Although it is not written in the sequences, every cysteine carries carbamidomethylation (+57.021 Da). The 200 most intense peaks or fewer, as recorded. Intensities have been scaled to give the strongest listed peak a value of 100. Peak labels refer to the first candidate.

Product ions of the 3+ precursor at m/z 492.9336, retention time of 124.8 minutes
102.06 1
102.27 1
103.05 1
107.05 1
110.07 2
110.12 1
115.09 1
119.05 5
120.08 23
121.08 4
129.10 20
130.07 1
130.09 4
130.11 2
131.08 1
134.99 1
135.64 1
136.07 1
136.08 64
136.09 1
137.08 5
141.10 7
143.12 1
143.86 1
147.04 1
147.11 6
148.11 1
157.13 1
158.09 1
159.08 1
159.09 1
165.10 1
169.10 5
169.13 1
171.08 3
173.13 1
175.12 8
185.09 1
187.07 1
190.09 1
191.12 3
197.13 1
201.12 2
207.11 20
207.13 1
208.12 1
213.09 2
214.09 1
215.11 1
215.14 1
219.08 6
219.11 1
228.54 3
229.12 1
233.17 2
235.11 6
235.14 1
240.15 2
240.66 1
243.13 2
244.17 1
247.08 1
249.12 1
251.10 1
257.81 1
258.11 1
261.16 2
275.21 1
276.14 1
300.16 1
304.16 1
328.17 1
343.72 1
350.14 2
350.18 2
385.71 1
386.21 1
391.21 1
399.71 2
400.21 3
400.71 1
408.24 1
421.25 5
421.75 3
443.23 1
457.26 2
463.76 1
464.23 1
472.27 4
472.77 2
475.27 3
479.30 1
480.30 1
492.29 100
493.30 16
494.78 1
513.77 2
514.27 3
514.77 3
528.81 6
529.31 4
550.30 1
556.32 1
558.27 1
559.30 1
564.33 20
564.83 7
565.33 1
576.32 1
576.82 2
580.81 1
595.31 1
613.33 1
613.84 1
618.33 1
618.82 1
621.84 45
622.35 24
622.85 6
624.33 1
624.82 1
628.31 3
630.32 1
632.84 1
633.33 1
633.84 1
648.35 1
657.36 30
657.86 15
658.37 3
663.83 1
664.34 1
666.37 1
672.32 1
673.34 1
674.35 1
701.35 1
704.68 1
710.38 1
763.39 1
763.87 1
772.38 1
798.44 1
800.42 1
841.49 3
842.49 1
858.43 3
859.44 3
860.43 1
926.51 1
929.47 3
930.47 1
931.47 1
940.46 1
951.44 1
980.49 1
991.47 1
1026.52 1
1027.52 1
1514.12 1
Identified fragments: 175.12 y1 +R | 304.16 y2 +E | 343.72 y5^2+ +IIR | 408.24 y6^2+ +E | 472.27 y7^2+ +Q | 528.81 y8^2+ +L | 564.33 y9^2+ +A | 621.84 y10^2+ +D | 657.36 y11^2+ +A | 235.11 b2 +YA | 350.14 b3 +D | 158.09 y1-NH3 | 443.23 y3-NH3 | 556.32 y4-NH3 | 926.51 y7-NH3 | 463.76 y7-NH3^2+ | 613.33 y10-NH3^2+ | 648.35 y11-H2O^2+ | 207.11 a2 | 159.08 int AD-CO | 187.07 int AD | 215.14 int EI-CO | 243.13 int EI | 258.11 int QE | 300.16 int DAL | 102.06 E immonium | 136.08 Y immonium | 137.08 Y immonium 13C | 208.12 a2 13C | 472.77 y7^2+ 13C | 529.31 y8^2+ 13C | 564.83 y9^2+ 13C | 565.33 y9^2+ 13C2 | 613.84 y10-NH3^2+ 13C | 622.35 y10^2+ 13C | 622.85 y10^2+ 13C2 | 657.86 y11^2+ 13C | 658.37 y11^2+ 13C2
Peptide call: YADALQEIIRER
ID confidence: 99%
Chemical formula: C64H105N19O21
Precursor mass error: +3.9 ppm
Matched intensity: 46%
Bond coverage: 9 of 11
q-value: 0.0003
From protein: Sulfide:quinone oxidoreductase, mitochondrial (Sqor, Q9R112)
Neutral mass: 1475.779 Da

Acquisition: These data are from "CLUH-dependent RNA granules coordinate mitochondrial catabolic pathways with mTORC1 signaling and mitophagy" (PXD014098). The sample analysed here came from Mus musculus. Sample details: material: primary hepatocytes; genotype: liver-specific Cluh knockout. Digestion protease: trypsin. Recorded with HCD fragmentation (instrument: Q Exactive).